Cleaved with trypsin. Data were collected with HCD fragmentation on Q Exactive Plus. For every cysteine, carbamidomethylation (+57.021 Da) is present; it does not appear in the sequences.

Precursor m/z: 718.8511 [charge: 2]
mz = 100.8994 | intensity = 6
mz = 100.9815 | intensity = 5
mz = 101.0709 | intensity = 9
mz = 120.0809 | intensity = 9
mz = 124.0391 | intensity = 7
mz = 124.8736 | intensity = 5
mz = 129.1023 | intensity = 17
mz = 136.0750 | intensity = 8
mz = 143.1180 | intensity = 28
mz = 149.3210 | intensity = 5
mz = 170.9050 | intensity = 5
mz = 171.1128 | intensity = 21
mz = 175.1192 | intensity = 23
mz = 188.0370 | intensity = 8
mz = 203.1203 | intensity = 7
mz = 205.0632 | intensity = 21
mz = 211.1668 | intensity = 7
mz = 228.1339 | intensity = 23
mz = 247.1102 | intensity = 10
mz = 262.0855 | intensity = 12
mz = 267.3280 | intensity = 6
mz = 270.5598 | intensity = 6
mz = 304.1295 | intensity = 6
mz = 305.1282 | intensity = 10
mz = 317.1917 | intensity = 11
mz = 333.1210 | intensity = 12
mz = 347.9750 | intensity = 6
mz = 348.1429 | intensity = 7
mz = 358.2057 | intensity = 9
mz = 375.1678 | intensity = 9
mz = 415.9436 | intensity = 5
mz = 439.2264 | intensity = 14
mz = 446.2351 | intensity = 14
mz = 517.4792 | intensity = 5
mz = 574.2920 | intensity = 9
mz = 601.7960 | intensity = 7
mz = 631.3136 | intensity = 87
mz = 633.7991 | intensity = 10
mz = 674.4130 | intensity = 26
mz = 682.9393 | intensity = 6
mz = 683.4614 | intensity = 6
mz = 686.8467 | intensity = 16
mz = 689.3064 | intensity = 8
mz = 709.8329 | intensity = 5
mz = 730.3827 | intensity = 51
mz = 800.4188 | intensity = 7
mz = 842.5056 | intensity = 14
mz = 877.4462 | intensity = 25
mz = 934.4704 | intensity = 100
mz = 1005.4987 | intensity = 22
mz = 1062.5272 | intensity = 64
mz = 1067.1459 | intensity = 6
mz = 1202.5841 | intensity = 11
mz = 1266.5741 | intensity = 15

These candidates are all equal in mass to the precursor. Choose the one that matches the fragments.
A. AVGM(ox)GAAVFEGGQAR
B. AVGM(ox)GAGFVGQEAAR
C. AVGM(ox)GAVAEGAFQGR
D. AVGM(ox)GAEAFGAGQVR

B fits best.

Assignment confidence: firm, 99%
Fragment assignments:
ion	m/z
imm(Q)	101.0709
imm(F)	120.0809
a2	143.1180
b2	171.1128
y1	175.1192
int GM(ox)	205.0632
b3	228.1339
int GM(ox)G	262.0855
int VGM(ox)	304.1295
y3	317.1917
int GM(ox)GA	333.1210
b4	375.1678
y8(2+)	439.2264
y4	446.2351
y5	574.2920
y13-CH4SO(2+)	601.7960
y6	631.3136
y13(2+)	633.7991
prec-CH4SO(2+)	686.8467
b8-H2O	689.3064
prec-H2O(2+)	709.8329
y7	730.3827
y8	877.4462
y9	934.4704
y10	1005.4987
y11	1062.5272
y13-CH4SO	1202.5841
y13	1266.5741